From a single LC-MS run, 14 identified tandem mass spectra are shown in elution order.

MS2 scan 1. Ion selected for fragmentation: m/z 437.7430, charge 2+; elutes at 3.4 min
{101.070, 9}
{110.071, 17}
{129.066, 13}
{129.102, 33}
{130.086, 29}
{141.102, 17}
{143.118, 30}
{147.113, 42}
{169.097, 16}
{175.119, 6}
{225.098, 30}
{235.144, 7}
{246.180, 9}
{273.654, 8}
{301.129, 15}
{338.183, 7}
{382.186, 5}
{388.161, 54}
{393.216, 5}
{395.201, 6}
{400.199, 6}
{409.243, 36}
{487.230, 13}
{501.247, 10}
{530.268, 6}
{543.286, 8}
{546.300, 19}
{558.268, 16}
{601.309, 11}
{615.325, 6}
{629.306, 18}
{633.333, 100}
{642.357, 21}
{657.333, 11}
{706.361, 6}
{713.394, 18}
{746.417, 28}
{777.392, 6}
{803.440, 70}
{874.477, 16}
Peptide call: AGLSHYVK, 0.99
Chemical formula: C40H63N11O11
Intensity explained: 78%
Stretches of unproven order: none
Annotated peaks:
- y5, 633.333
- y7, 803.440
- SHY internal, 388.161
- y1, 147.113
- y3, 409.243
- y1-18, 129.102
- SH internal, 225.098
- y1-17, 130.086
- y6, 746.417
- y4, 546.300
- b6, 629.306
- imm. H, 110.071
- parent, 874.477
- HY internal, 301.129
- b2, 129.066
- SHYV internal, 487.230
- a6, 601.309
- LSHY internal, 501.247
- y2, 246.180
- a2, 101.070
- y4^2, 273.654
- LSH internal, 338.183
- HYV internal, 400.199
- y5-18, 615.325
- GLSH internal, 395.201
- y7-18^2, 393.216

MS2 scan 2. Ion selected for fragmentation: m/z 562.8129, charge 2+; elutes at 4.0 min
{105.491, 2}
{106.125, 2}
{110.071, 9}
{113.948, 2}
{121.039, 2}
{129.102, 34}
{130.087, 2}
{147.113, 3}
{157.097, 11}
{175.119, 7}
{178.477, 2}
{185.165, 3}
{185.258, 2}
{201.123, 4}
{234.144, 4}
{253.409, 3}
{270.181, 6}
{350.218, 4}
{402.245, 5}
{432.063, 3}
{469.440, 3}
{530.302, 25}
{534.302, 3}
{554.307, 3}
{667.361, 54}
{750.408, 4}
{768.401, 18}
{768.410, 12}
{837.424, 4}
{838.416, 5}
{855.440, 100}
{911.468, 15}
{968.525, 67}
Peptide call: GVLSTHQNIR, 0.99
Chemical formula: C47H81N17O15
Intensity explained: 83%
Stretches of unproven order: none
Annotated peaks:
- y7, 855.440
- y8, 968.525
- y5, 667.361
- a2, 129.102
- y4, 530.302
- y6, 768.410
- b2, 157.097
- imm. H, 110.071
- y1, 175.119
- b3, 270.181
- y3, 402.245
- y7-17, 838.416
- LS internal, 201.123
- b8, 837.424
- y6-18, 750.408
- y9^2, 534.302

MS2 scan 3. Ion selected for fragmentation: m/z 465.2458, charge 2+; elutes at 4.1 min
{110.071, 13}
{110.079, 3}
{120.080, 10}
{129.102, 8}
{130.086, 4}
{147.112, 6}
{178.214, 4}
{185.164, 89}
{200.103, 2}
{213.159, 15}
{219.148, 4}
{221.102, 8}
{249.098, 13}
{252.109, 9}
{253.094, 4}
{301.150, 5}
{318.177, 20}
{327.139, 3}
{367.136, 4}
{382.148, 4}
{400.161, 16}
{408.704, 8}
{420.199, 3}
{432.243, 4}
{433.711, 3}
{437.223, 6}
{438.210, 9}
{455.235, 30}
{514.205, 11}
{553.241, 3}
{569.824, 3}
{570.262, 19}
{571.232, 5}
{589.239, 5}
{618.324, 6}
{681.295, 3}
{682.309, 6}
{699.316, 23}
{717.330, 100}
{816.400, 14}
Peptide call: LVFDHNGK, 0.99
Chemical formula: C42H64N12O12
Intensity explained: 84%
Stretches of unproven order: N6-G7
Annotated peaks:
- y6, 717.330
- a2, 185.164
- y4, 455.235
- y6-18, 699.316
- y3, 318.177
- y5, 570.262
- FDH internal, 400.161
- b2, 213.159
- y7, 816.400
- imm. H, 110.071
- FDHN internal, 514.205
- imm. F, 120.080
- HN internal, 252.109
- y4-17, 438.210
- y7^2, 408.704
- y1-18, 129.102
- y1, 147.112
- y4-18, 437.223
- y3-17, 301.150
- y1-17, 130.086
- DHN internal, 367.136
- DH internal, 253.094
- y5-17, 553.241

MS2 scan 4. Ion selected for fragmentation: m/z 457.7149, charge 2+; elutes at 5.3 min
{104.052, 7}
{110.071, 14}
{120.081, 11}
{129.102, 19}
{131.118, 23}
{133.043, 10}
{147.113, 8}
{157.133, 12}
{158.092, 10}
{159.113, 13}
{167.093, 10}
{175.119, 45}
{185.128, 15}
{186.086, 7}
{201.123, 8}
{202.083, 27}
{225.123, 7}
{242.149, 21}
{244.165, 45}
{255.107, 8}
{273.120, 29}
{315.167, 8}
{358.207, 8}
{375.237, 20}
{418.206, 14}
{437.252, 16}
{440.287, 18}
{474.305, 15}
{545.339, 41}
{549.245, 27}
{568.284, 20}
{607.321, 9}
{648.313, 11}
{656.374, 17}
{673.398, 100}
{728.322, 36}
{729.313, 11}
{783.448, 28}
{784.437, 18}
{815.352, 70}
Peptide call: VSC(cam)MYVR, 0.99
Chemical formula: C38H63N11O11S2
Intensity explained: 27%
Stretches of unproven order: Y5-V6
Annotated peaks:
- y6, 815.352
- y1, 175.119
- y5, 728.322
- y4, 568.284
- y3, 437.252
- a2, 159.113
- y1-17, 158.092
- imm. C(cam), 133.043
- imm. M, 104.052

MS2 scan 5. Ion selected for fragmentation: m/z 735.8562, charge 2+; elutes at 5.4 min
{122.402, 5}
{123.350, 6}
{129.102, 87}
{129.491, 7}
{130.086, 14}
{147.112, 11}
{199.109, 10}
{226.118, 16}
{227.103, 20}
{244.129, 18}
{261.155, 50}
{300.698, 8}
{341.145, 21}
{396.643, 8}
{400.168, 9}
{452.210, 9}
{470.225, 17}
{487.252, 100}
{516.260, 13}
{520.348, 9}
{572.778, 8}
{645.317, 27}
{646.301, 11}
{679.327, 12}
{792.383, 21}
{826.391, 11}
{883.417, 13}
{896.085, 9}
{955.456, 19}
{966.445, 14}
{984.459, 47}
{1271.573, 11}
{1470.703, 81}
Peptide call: KAGC(cam)VYFGTPENK, 0.99
Chemical formula: C65H99N17O20S
Intensity explained: 87%
Stretches of unproven order: K1-A2, G3-V5, P10-E11
Annotated peaks:
- y4, 487.252
- y1-18, 129.102
- parent, 1470.703
- y2, 261.155
- b9, 984.459
- y6, 645.317
- y7, 792.383
- PEN internal, 341.145
- PE internal, 227.103
- y8, 955.456
- y2-17, 244.129
- y4-17, 470.225
- y1-17, 130.086
- b9-18, 966.445
- b5, 516.260
- b8, 883.417
- b6, 679.327
- y1, 147.112
- b7, 826.391
- y11, 1271.573
- TP internal, 199.109
- b4-17, 400.168

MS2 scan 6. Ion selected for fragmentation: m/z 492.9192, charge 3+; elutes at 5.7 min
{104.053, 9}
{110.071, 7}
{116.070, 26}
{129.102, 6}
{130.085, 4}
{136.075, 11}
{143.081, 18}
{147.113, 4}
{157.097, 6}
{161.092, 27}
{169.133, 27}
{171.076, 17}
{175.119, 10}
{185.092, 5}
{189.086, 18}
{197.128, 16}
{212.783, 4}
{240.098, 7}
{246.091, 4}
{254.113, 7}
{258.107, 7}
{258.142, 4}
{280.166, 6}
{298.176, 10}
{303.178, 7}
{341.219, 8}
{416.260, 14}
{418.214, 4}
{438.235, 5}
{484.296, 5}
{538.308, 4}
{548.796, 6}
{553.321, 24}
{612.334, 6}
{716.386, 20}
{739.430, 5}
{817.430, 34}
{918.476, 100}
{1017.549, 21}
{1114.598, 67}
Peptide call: STSSPVTTYHLQR, 0.99
Chemical formula: C63H101N19O22
Intensity explained: 78%
Stretches of unproven order: S1-T2
Annotated peaks:
- y7, 918.476
- y9, 1114.598
- y6, 817.430
- a2, 161.092
- PV-28 internal, 169.133
- y4, 553.321
- y8, 1017.549
- y5, 716.386
- b2, 189.086
- b2-18, 171.076
- PV internal, 197.128
- y3, 416.260
- imm. Y, 136.075
- PVT internal, 298.176
- y1, 175.119
- imm. H, 110.071
- b3-18, 258.107
- y2, 303.178
- y9-18^2, 548.796
- PVT-18 internal, 280.166
- SP-28 internal, 157.097
- SP internal, 185.092

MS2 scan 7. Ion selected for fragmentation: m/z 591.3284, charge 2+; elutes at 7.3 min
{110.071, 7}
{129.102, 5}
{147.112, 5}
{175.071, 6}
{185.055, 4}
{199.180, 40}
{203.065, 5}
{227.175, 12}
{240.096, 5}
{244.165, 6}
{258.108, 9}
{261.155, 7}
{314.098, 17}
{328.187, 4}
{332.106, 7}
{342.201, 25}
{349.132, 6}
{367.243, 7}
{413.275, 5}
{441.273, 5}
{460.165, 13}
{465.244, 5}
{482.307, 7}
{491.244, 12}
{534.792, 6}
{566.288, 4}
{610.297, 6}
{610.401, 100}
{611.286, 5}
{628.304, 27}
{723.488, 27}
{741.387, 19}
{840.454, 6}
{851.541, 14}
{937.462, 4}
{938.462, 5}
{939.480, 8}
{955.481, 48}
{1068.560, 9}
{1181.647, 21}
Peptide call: LLDVIHTENK, 0.99
Chemical formula: C52H88N14O17
Intensity explained: 53%
Stretches of unproven order: T7-E8
Annotated peaks:
- y8, 955.481
- a2, 199.180
- y5, 628.304
- b3, 342.201
- parent, 1181.647
- y6, 741.387
- b2, 227.175
- y4, 491.244
- y9, 1068.560
- y2, 261.155
- imm. H, 110.071
- y7, 840.454
- y9^2, 534.792
- y5-18, 610.297
- DVIH internal, 465.244
- y8-17, 938.462
- y1-18, 129.102
- b4, 441.273
- y1, 147.112
- a4, 413.275
- LDV internal, 328.187
- y8-18, 937.462

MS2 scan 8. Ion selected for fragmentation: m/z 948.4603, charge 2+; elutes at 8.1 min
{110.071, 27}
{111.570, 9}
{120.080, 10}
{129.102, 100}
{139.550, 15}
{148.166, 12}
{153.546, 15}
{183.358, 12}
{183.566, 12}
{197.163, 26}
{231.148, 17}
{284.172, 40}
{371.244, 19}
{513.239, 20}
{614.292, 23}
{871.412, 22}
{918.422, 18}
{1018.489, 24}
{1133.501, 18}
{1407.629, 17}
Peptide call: KIFTSDADFSGITNDHK, 0.90
Chemical formula: C83H126N22O29
Intensity explained: 66%
Stretches of unproven order: K1-A7, S10-I12, N14-D15, H16-K17
Annotated peaks:
- y1-18, 129.102
- y2, 284.172
- imm. H, 110.071
- y9, 1018.489
- y5, 614.292
- y8, 871.412
- y4, 513.239
- b3-18, 371.244
- y10, 1133.501
- imm. F, 120.080

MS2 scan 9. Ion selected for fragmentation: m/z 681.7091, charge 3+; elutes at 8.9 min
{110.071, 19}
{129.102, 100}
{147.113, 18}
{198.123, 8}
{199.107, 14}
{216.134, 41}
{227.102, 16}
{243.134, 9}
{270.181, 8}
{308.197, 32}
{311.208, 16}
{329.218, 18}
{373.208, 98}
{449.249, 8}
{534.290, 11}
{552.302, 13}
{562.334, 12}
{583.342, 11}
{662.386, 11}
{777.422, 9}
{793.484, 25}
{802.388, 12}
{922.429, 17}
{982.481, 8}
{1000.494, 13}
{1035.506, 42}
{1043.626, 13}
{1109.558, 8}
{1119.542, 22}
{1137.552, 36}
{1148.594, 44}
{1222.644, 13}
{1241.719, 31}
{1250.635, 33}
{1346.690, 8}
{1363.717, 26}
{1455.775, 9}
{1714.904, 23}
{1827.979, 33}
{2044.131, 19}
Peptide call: SKLEESQPTHLIPPLPEK, 0.99
Chemical formula: C92H151N23O29
Intensity explained: 82%
Stretches of unproven order: S1-K2, E4-Q7, P8-T9, P14-L15, P16-E17
Annotated peaks:
- y1-18, 129.102
- y3, 373.208
- b2, 216.134
- b10, 1137.552
- b11, 1250.635
- y16, 1827.979
- IPP internal, 308.197
- y11, 1241.719
- b12, 1363.717
- y7, 793.484
- y15, 1714.904
- b10-18, 1119.542
- imm. H, 110.071
- b3, 329.218
- y1, 147.113
- b3-18, 311.208
- PE internal, 227.102
- b2-17, 199.107
- b9, 1000.494
- y9, 1043.626
- a11, 1222.644
- PTHLI internal, 562.334
- b7, 802.388
- y5, 583.342
- y6-18, 662.386
- PPLPE internal, 534.290
- LE internal, 243.134
- a10, 1109.558
- b9-18, 982.481
- b2-18, 198.123
- b12-17, 1346.690
- PTHL internal, 449.249

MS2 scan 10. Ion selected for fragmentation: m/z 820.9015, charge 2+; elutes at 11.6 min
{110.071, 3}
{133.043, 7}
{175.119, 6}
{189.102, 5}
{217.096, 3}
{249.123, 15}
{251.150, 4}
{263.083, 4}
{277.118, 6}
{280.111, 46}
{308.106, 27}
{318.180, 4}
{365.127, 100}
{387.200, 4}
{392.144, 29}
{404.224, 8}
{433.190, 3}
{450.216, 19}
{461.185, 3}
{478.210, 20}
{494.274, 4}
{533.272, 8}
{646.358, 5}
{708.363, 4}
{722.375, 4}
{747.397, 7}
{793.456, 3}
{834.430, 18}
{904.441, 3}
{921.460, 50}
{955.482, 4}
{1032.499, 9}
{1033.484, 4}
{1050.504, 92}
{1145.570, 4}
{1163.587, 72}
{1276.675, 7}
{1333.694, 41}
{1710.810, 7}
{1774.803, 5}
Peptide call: C(cam)FGLIESSTLEQTR, 0.99
Chemical formula: C69H113N19O25S
Intensity explained: 83%
Stretches of unproven order: C1-F2, T9-L10, Q12-T13
Annotated peaks:
- b3, 365.127
- y9, 1050.504
- y10, 1163.587
- y8, 921.460
- a2, 280.111
- y12, 1333.694
- b2, 308.106
- b4, 478.210
- a4, 450.216
- y7, 834.430
- y9-18, 1032.499
- y3, 404.224
- y4, 533.272
- y11, 1276.675
- y6, 747.397
- a1, 133.043
- y1, 175.119
- FGL internal, 318.180
- y3-17, 387.200
- y9-17, 1033.484
- y10-18, 1145.570
- y8-17, 904.441

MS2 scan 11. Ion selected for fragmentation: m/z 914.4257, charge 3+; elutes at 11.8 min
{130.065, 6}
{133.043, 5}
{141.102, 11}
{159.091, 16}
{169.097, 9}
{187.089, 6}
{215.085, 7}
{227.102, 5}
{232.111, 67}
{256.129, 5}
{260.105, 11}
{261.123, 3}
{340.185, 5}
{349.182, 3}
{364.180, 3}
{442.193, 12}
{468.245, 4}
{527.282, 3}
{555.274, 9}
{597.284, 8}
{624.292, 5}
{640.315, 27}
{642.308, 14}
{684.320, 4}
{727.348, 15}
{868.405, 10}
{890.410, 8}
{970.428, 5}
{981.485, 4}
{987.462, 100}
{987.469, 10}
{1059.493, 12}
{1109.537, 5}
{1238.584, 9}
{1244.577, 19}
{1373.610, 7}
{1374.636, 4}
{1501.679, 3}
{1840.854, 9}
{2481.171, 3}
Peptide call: C(cam)VPASGELSPELQEWAPYSPGHSSR, 0.90
Chemical formula: C119H177N33O40S
Intensity explained: 78%
Stretches of unproven order: C1-V2, P3-S9, P10-L12, W15-A16, P20-H22, S23-R25
Annotated peaks:
- y9, 987.462
- a2, 232.111
- y6, 640.315
- y11, 1244.577
- imm. W, 159.091
- y7, 727.348
- PASGE internal, 442.193
- b2, 260.105
- PA-28 internal, 141.102
- y16, 1840.854
- PASGEL internal, 555.274
- PA internal, 169.097
- y8, 890.410
- PELQE internal, 597.284
- y12, 1373.610
- PAS internal, 256.129
- a1, 133.043
- y9-17, 970.428
- PE internal, 227.102
- PEL internal, 340.185
- PELQ internal, 468.245
- y3, 349.182
- PY internal, 261.123
- y13, 1501.679
- y7^2, 364.180

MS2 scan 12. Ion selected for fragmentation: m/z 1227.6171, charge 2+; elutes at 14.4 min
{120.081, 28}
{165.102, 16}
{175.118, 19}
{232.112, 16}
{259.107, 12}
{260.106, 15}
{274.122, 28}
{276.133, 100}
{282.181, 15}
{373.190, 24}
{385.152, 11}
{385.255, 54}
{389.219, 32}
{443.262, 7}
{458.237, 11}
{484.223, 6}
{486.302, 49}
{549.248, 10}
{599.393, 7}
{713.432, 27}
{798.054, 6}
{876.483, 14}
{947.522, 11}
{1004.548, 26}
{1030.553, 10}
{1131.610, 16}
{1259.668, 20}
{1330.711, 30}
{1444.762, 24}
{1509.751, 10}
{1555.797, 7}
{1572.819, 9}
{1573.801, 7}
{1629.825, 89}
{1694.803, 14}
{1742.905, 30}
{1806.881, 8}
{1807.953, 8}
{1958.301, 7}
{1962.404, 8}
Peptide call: FQLC(cam)VLGQNAQTM(ox)AYNITPLR, 0.99
Chemical formula: C107H172N30O32S2
Intensity explained: 76%
Stretches of unproven order: F1-Q2, L6-M13, P19-L20
Annotated peaks:
- b2, 276.133
- y15-64, 1629.825
- y3, 385.255
- y4, 486.302
- b3, 389.219
- y16-64, 1742.905
- y12-64, 1330.711
- imm. F, 120.081
- LC(cam) internal, 274.122
- y6, 713.432
- LC(cam)V internal, 373.190
- y11-64, 1259.668
- y1, 175.118
- y10-64, 1131.610
- C(cam)V-28 internal, 232.112
- C(cam)V internal, 260.106
- y7, 876.483
- b2-17, 259.107
- y8, 947.522
- b4, 549.248
- y16, 1806.881
- y5, 599.393

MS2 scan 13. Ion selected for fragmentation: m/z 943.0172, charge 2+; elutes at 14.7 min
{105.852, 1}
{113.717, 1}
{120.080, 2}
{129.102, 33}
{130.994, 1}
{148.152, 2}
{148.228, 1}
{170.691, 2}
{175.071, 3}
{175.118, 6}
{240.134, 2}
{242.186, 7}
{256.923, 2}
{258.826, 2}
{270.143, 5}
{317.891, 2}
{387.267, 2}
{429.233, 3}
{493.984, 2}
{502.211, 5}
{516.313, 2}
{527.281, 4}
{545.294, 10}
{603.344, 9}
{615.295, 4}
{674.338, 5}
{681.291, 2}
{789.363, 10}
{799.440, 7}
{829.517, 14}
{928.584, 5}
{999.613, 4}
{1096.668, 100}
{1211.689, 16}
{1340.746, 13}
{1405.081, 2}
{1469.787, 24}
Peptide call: SSLKEEDPAVLISEVLR, 0.99
Chemical formula: C82H141N21O29
Intensity explained: 80%
Stretches of unproven order: V15-L16
Annotated peaks:
- y10, 1096.668
- y13, 1469.787
- y11, 1211.689
- y7, 829.517
- y12, 1340.746
- b7, 789.363
- b5, 545.294
- y5, 603.344
- LK internal, 242.186
- y14^2, 799.440
- y1, 175.118
- b3-18, 270.143
- KEED internal, 502.211
- b6, 674.338
- y8, 928.584
- y9, 999.613
- b5-18, 527.281
- ISEV internal, 429.233
- b2, 175.071
- y3, 387.267
- y4, 516.313

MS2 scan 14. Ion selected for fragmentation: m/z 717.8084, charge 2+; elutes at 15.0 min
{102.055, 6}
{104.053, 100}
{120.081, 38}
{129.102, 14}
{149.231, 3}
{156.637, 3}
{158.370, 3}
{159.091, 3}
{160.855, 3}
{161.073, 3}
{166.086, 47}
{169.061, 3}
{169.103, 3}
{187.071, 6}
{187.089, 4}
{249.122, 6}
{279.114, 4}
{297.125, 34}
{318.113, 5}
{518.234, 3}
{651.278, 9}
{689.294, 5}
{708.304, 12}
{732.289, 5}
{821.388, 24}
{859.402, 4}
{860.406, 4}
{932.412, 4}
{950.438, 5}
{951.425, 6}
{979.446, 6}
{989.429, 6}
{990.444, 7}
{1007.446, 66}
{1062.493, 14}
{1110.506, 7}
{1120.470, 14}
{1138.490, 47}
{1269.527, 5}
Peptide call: KFMEDGLEGMMF, 0.99
Chemical formula: C63H95N13O19S3
Intensity explained: 81%
Stretches of unproven order: K1-D5
Annotated peaks:
- imm. M, 104.053
- b9, 1007.446
- b10, 1138.490
- y1, 166.086
- imm. F, 120.081
- y2, 297.125
- b7, 821.388
- b10-18, 1120.470
- b6, 708.304
- b5, 651.278
- imm. E, 102.055
- EG internal, 187.071
- b9-18, 989.429
- b11, 1269.527
- b8, 950.438
- EGM internal, 318.113
- b8-18, 932.412
- y2-18, 279.114
- b4-18, 518.234
- EG-18 internal, 169.061

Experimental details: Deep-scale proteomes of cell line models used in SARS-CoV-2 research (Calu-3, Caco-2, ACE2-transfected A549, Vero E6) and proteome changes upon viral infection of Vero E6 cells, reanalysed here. Protein cleavage by trypsin. Note that the instrument was Orbitrap Fusion Lumos.